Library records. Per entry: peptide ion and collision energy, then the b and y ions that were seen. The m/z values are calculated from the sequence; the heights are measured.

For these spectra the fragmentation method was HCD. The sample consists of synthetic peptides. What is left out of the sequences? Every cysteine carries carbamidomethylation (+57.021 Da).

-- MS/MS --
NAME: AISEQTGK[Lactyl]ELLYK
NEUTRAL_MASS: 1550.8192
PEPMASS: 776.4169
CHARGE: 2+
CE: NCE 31
Peak m/z  abundance ion
147.113   48        y1+
185.128   100       b2+
272.160   31        b3+
310.176   74        y2+
401.203   11        b4+
423.260   38        y3+
433.255   1         y6++
444.227   1         b8++
461.766   6         y7++
512.290   8         y8++
529.262   15        b5+
536.344   30        y4+
565.290   1         b10++
576.319   7         y9++
630.309   9         b6+
640.840   4         y10++
665.387   41        y5+
684.356   5         y11++
703.364   1         b12++
865.503   16        y6+
922.524   68        y7+
1016.490  9         b9+
1023.572  87        y8+
1129.573  3         b10+
1151.631  44        y9+
1242.658  2         b11+
1280.673  12        y10+
1367.705  75        y11+

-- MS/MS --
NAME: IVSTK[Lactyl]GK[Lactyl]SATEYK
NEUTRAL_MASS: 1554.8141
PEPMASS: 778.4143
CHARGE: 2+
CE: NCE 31
Peak m/z  abundance ion
147.113   25        y1+
213.160   81        b2+
300.192   14        b3+
310.176   33        y2+
401.239   1         b4+
439.219   11        y3+
540.266   22        y4+
559.309   4         b10++
578.298   33        y9++
601.356   1         b5+
611.304   19        y5+
628.822   11        y10++
672.338   4         y11++
698.336   45        y6+
721.872   3         y12++
858.493   1         b7+
898.452   18        y7+
955.473   100       y8+
1016.562  1         b9+
1155.589  30        y9+
1256.637  16        y10+
1343.669  67        y11+
1442.737  3         y12+

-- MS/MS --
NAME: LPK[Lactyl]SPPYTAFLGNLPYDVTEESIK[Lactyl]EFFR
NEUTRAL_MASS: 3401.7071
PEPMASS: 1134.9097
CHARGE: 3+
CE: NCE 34
Peak m/z  abundance ion
175.119   100       y1+
211.144   27        b2+
298.176   23        b5++
322.187   16        y2+
411.260   14        b3+
469.256   16        y3+
478.758   12        b8++
514.277   12        b9++
598.298   12        y4+
798.414   26        y5+
916.485   18        b16++
998.531   24        y7+
1027.546  24        b9+
1127.573  24        y8+
1174.614  13        b10+
1256.616  21        y9+
1357.663  41        y10+
1458.763  17        b13+
1831.875  34        y14+

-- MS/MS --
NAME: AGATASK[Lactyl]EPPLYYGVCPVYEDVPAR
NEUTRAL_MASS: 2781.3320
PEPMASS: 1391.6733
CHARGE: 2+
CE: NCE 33
Peak m/z  abundance ion
175.119   42        y1+
301.151   19        b4+
343.209   53        y3+
442.277   100       y4+
557.304   26        y5+
1045.531  55        y9+

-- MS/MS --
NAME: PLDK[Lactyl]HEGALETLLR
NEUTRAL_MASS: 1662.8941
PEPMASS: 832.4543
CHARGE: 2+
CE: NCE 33
Peak m/z  abundance ion
175.119   59        y1+
211.144   10        b2+
288.203   11        y2+
326.171   40        b3+
401.287   6         y3+
502.335   23        y4+
526.287   32        b4+
569.814   34        y10++
631.377   13        y5+
663.346   32        b5+
669.872   29        y11++
727.386   22        y12++
744.461   19        y6+
783.928   15        y13++
792.389   23        b6+
815.499   11        y7+
849.410   6         b7+
872.520   96        y8+
920.447   11        b8+
1001.563  100       y9+
1033.531  5         b9+
1138.621  79        y10+
1162.574  7         b10+
1338.738  16        y11+
1376.706  10        b12+
1453.765  17        y12+
1489.790  3         b13+
1566.849  6         y13+

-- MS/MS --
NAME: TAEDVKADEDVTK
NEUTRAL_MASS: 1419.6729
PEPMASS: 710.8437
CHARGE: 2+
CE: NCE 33
Peak m/z  abundance ion
147.113   32        y1+
173.092   3         b2+
248.160   8         y2+
462.256   8         y4+
516.230   6         b5+
905.457   12        y8+
1004.526  100       y9+
1119.553  12        y10+